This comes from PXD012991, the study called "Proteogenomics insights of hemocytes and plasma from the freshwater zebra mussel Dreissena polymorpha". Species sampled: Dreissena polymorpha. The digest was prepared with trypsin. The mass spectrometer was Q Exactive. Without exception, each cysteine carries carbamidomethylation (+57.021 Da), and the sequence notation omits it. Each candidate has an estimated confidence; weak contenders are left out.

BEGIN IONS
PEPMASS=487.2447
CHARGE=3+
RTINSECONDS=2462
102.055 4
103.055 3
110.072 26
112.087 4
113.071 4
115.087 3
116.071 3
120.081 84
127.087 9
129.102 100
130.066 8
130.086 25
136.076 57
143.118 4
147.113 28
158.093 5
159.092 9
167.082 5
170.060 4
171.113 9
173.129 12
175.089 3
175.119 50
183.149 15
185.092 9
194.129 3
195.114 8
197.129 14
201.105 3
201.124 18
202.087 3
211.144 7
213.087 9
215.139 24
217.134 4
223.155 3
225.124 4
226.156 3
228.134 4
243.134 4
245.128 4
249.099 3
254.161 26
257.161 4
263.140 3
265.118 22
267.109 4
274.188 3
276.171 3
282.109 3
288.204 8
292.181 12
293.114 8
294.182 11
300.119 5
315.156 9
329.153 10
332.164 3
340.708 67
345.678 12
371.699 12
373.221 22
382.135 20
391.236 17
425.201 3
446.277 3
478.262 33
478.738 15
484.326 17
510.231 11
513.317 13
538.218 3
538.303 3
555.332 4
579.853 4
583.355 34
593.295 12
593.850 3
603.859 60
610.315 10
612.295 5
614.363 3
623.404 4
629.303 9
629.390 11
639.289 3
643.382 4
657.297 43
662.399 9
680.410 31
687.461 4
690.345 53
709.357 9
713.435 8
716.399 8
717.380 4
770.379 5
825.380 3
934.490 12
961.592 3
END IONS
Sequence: FKDEHIPDSPFK (prob. 99%)
Molecular formula: C68H98N16O20; Theoretical neutral mass: 1458.7143 Da; Precursor mass error: -1.4 ppm; Share of listed intensity explained: 40%; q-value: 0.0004; Protein match: Filamin-A (DPMN_032751, A0A9D4RKE0); Protein's organism: Dreissena polymorpha; Neutral mass: 1458.712 Da; Residues the ladder does not order: F1-K2, D3-H5
Peak identities: y1 at 147.113; y2 at 294.182; y3 at 391.236; y4 at 478.262; y5 at 593.295; y6 at 690.345; y6++ at 345.678; b2 at 276.171; b5 at 657.297; b5++ at 329.153; b6 at 770.379; y1-H2O at 129.102; y1-NH3 at 130.086; y3-H2O at 373.221; b5-H2O at 639.289; a5 at 629.303; internal-PDS-H2O at 282.109; internal-PDS at 300.119; internal-DEH at 382.135; internal-KDEH at 510.231; E immonium at 102.055; H immonium at 110.072; F immonium at 120.081